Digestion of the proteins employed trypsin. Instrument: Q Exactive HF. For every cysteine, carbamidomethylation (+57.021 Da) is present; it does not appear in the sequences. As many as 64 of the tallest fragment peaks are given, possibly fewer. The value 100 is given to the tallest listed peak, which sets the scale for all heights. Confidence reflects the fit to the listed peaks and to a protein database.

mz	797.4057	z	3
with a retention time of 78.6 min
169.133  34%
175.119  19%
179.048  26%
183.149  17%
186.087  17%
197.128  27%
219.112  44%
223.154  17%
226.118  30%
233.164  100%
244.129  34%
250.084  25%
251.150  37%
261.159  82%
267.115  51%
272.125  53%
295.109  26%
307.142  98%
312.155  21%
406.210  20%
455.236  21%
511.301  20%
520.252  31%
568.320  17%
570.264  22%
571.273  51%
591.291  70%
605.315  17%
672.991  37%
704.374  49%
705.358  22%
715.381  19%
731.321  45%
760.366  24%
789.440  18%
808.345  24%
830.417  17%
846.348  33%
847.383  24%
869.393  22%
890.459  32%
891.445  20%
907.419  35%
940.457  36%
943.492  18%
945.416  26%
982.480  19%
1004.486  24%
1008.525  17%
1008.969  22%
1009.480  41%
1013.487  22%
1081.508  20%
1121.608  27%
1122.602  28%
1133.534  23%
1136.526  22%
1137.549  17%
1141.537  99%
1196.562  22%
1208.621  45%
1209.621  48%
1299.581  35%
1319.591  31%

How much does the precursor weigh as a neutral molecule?
By the relation M = (m/z − 1.00728) × 3, M is 2389.195 Da.

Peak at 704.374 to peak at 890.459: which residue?
The gap is 186.085, which matches tryptophan (W), residue mass 186.079.

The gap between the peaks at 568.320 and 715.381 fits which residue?
A residue mass of 147.068, that of phenylalanine (F), matches the observed gap of 147.061.

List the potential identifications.
  FIIHGFIDKGEENWLANVCK	0.99

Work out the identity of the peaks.
  233.164 a_2+
  261.159 b_2+
  307.142 y_2+
  406.210 y_3+
  455.236 int IHGF
  511.301 b_4+
  520.252 y_4+
  568.320 b_5+
  591.291 y_5+
  672.991 y_17+++
  704.374 y_6+
  715.381 b_6+
  890.459 y_7+
  891.445 b_15-H2O++
  940.457 y_16++
  943.492 b_8+
  1004.486 y_8+
  1008.969 y_17++
  1133.534 y_9+
  1319.591 y_11+